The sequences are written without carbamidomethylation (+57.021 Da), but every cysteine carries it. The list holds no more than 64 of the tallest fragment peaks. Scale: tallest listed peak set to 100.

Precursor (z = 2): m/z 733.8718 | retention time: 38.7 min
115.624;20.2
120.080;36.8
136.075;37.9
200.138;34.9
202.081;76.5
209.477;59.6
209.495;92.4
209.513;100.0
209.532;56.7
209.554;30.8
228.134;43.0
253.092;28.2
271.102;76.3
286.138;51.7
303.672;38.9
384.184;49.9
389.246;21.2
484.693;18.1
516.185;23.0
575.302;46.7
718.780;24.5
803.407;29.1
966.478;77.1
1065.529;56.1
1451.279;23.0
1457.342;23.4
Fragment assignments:
136.075,Y immonium
202.081,b2
271.102,b3-H2O
286.138,int. VEG
384.184,b4-H2O
389.246,y3
575.302,y5
803.407,y7
966.478,y8
1065.529,y9
Peptide call: NSSIVYVEGELEK - very strong
Formula: C64H103N15O24
Monoisotopic mass: 1465.7300 Da
Precursor error: -0.7 ppm
Bond coverage: 6 of 12
Taxon: Dictyostelium discoideum
Precursor neutral mass: 1465.729 Da
Stretches of unproven order: N1-S2, S3-I4, V7-E8, G9-E10, L11-K13

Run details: In terms of species, the sample is from Dictyostelium discoideum. Conditions of this sample: material: culture supernatant (secretome); treatment: starvation; time: 6 h; medium: phosphate buffer-sorbitol with 100 µM CaCl2. The digestion used trypsin. Note that the instrument was Q Exactive.